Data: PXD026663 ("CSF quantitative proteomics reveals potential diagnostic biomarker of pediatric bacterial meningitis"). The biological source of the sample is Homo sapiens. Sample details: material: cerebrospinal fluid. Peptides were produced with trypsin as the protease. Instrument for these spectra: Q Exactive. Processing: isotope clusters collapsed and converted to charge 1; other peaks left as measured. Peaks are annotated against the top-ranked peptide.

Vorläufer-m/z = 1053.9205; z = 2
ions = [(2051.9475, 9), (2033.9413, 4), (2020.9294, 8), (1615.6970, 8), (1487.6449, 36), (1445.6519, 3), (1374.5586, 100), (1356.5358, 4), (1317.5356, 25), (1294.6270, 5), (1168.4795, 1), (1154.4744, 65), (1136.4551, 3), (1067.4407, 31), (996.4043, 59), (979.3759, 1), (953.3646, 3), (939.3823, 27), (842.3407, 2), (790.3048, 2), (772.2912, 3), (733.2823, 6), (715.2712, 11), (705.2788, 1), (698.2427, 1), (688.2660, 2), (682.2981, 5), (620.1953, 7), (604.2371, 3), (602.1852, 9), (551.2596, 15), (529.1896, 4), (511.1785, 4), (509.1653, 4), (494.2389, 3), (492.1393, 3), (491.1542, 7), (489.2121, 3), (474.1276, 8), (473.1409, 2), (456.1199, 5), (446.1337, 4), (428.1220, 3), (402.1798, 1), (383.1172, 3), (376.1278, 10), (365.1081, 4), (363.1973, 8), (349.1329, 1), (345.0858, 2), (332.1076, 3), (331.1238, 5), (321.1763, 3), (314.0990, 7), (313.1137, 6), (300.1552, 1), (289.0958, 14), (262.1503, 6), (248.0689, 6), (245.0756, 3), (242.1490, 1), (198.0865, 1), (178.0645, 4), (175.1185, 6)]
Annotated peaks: 175.1185: y1 +R | 262.1503: y2 +S | 363.1973: y3 +T | 494.2389: y4 +M | 551.2596: y5 +G | 682.2981: y6 +M | 939.3823: y8 +PC(cam) | 996.4043: y9 +G | 1067.4407: y10 +A | 1154.4744: y11 +S | 1317.5356: y12 +Y | 1374.5586: y13 +G | 1487.6449: y14 +L | 1615.6970: y15 +Q | 245.0756: b2 +ED | 332.1076: b3 +S | 492.1393: b4 +C(cam) | 620.1953: b5 +Q | 733.2823: b6 +L | 790.3048: b7 +G | 953.3646: b8 +Y | 979.3759: y9-NH3 | 1136.4551: y11-H2O | 1356.5358: y13-H2O | 314.0990: b3-H2O | 474.1276: b4-H2O | 602.1852: b5-H2O | 715.2712: b6-H2O | 772.2912: b7-H2O | 242.1490: internal QL | 248.0689: internal SC(cam) | 289.0958: internal C(cam)Q | 376.1278: internal SC(cam)Q | 402.1798: internal C(cam)QL | 489.2121: internal SC(cam)QL | 491.1542: internal DSC(cam)Q
Likeliest peptide: EDSC(cam)QLGYSAGPC(cam)MGMTSR
Reliability: near certain, 99%
Competing matches: -
Formula: C82H131N25O32S4 | Theoretical neutral mass: 2105.8275 Da | Explained intensity: 84% | Bond coverage: 16 of 18 | Organism: Homo sapiens